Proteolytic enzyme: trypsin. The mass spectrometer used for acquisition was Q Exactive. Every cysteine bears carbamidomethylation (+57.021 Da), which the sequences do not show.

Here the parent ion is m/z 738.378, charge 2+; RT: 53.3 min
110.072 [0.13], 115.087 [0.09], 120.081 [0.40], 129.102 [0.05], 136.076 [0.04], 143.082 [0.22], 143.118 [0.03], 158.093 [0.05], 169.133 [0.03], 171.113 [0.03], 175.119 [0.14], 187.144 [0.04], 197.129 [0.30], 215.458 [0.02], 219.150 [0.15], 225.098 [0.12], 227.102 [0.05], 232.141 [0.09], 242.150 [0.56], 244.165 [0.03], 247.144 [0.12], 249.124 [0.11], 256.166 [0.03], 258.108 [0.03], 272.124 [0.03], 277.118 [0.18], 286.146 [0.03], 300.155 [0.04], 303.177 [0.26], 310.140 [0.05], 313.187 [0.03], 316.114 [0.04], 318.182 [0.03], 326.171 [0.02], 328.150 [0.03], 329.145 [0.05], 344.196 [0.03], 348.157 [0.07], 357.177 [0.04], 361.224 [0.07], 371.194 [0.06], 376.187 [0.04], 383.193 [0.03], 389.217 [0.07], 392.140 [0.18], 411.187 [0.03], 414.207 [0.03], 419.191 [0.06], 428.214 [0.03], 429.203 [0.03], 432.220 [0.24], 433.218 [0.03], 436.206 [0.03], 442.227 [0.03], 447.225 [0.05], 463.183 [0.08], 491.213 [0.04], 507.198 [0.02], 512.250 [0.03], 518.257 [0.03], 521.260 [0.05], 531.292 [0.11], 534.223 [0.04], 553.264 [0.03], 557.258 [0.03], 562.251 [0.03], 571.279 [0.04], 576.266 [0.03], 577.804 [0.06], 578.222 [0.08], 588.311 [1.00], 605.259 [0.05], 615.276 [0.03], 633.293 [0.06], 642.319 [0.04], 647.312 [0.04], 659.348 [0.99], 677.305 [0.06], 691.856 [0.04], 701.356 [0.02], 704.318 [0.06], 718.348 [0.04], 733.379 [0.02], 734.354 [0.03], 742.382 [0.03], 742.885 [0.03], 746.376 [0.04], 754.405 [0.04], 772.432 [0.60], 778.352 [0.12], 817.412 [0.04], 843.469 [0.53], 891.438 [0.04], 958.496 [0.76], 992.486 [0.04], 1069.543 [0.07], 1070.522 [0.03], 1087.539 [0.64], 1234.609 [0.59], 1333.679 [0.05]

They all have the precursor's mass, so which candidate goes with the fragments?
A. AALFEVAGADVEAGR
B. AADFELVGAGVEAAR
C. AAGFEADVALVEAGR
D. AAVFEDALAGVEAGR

Select D (AAVFEDALAGVEAGR). The number of matched b and y ions is 8 for A, 7 for B, 7 for C and 19 for D.

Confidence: near certain
Assignments:
| m/z | ion |
|---|---|
| 588.31 | y6 |
| 659.35 | y7 |
| 958.50 | y10 |
| 1087.54 | y11 |
| 772.43 | y8 |
| 1234.61 | y12 |
| 242.15 | b3 |
| 843.47 | y9 |
| 120.08 | F immonium |
| 303.18 | y3 |
| 432.22 | y4 |
| 143.08 | b2 |
| 277.12 | int. FE |
| 219.15 | int. VF-CO |
| 175.12 | y1 |
| 247.14 | int. VF |
| 249.12 | int. FE-CO |
| 531.29 | y5 |
| 115.09 | a2 |
| 232.14 | y2 |
| 463.18 | int. FEDA |
| 389.22 | b4 |
| 361.22 | a4 |
| 633.29 | b6 |
| 371.19 | int. DALA |
| 447.23 | int. AVFE |
| 1333.68 | y13 |
| 158.09 | y1-NH3 |
| 316.11 | int. EDA |
| 300.16 | int. DAL |
| 376.19 | int. VFE |
| 817.41 | b8 |
| 357.18 | int. AGVE |
| 491.21 | int. VFED |
| 642.32 | y7-NH3 |
| 571.28 | y6-NH3 |
| 1070.52 | y11-NH3 |
| 518.26 | b5 |
| 258.11 | int. EAG |
| 318.18 | int. AVF |
| 171.11 | int. AV |
| 615.28 | b6-H2O |
| 313.19 | int. ALAG |
| 414.21 | y4-H2O |
| 143.12 | int. AV-CO |
| 256.17 | int. ALA |